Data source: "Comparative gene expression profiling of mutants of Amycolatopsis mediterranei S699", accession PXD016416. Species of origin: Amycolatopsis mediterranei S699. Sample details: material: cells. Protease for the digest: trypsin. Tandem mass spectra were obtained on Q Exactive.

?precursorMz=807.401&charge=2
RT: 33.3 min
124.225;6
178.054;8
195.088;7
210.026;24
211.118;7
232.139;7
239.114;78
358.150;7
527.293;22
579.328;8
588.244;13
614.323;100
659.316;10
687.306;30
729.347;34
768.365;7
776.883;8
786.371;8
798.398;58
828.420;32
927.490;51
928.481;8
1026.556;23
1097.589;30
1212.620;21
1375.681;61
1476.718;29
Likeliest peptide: HTYDAVVVDSPPTGR
Confidence: almost certain, 99%
Modified residues: none
Molecular formula: C70H108N20O24
Intensity explained: 89%
Cleavages seen: 11 of 14
Source protein: Anion-transporting ATPase (RAM_45410, A0A9R0P726)
Position in protein: 148-162
Species: Amycolatopsis mediterranei
Precursor neutral mass: 1612.787 Da
Order not fixed by the main ion series: P11-T13, G14-R15
Peak annotations: y2 232.139 | y5 527.293 | y6 614.323 | y7 729.347 | y8 828.420 | y9 927.490 | y10 1026.556 | y11 1097.589 | y12 1212.620 | y13 1375.681 | y14 1476.718 | b2 239.114 | b5 588.244 | b6 687.306 | b7 786.371 | b7-H2O 768.365 | a2 211.118 | a6 659.316 | prec-H2O++ 798.398